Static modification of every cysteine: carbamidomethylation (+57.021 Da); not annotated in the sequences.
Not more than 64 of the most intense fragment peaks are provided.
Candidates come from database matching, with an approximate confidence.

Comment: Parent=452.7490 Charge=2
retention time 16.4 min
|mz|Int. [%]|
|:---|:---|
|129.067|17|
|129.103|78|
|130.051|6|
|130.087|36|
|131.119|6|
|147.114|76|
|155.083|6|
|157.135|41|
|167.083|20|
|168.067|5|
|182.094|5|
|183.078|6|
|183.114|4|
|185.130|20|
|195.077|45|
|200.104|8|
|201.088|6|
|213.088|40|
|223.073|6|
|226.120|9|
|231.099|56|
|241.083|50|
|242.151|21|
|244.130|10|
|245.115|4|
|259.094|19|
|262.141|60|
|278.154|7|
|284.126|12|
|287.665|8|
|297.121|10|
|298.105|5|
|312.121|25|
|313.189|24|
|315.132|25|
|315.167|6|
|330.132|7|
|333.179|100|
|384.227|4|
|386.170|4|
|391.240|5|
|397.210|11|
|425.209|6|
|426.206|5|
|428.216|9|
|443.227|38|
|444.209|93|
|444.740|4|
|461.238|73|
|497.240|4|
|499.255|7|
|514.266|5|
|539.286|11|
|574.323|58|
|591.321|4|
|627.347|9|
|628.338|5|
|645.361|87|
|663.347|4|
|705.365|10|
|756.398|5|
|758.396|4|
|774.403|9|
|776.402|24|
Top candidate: KANAELMK
Match probability: 0.90
PTMs: none | Calculated mass: 903.4848 Da | Error: -1.5 ppm | Intensity explained: 19% | Source protein: 28S ribosomal protein S35, mitochondrial (LOC113508990, A0A7E5X5V2) | Protein positions: 112-119 | Precursor neutral mass: 903.483 Da | Residues whose order the peaks leave open: A4-E5
Peak assignments:
* 129.103 = y1-H2O
* 130.087 = y1-NH3
* 147.114 = y1
* 183.114 = b2-NH3
* 278.154 = y2
* 391.240 = y3
* 497.240 = b5-NH3
* 514.266 = b5
* 591.321 = y5
* 627.347 = b6
* 705.365 = y6
* 758.396 = b7
* 776.402 = y7

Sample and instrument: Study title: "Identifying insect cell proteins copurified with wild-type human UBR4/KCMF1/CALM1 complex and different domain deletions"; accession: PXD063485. The biological source of the sample is Trichoplusia ni. The sample: strain: High Five cells; material: purified recombinant human UBR4/KCMF1/CALM1 complex with copurified insect proteins; extract: HisTrap affinity and size-exclusion purification. Proteolytic enzyme: trypsin. Acquisition: HCD on Orbitrap Exploris 480.